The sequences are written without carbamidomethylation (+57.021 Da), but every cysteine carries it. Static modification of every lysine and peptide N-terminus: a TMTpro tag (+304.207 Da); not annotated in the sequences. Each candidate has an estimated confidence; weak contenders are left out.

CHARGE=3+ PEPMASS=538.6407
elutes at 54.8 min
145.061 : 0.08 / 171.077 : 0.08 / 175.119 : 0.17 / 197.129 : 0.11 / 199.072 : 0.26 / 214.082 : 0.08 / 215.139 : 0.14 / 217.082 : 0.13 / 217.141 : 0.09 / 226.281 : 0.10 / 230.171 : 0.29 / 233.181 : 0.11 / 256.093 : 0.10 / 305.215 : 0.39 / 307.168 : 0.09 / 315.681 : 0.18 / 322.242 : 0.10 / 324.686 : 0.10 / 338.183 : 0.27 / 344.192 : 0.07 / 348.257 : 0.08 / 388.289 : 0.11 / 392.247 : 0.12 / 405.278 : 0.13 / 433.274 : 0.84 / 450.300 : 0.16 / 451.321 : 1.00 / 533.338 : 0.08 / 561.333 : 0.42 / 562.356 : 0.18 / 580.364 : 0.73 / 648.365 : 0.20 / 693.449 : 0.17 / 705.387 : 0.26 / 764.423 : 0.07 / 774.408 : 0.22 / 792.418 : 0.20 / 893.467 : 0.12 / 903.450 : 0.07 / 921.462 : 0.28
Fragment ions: {"y1": 451.321, "y2": 580.364, "y3": 693.449, "b1": 433.274, "b2": 561.333, "b3": 648.365, "b4": 705.387, "b5": 792.418, "b6": 921.462, "y2-H2O": 562.356, "b5-H2O": 774.408, "b6-H2O": 903.450, "a1": 405.278, "a2": 533.338, "a5": 764.423, "a6": 893.467, "SG internal": 145.061, "SE-H2O internal": 199.072, "SE internal": 217.082, "whole tag": 305.215}
Assignment: QQSGSELEK (0.99)
PTMs: only the fixed ones
Theoretical neutral mass: 1612.8917 Da
Error: +5.3 ppm
Explained intensity: 70%
Bonds covered: 8 of 8

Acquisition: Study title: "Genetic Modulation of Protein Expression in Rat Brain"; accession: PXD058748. This sample is of Rattus norvegicus origin. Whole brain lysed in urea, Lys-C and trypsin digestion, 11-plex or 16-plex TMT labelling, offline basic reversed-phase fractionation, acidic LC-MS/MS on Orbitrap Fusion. Conditions of this sample: material: whole brain. enzyme=trypsin. Acquisition: HCD on Orbitrap Fusion.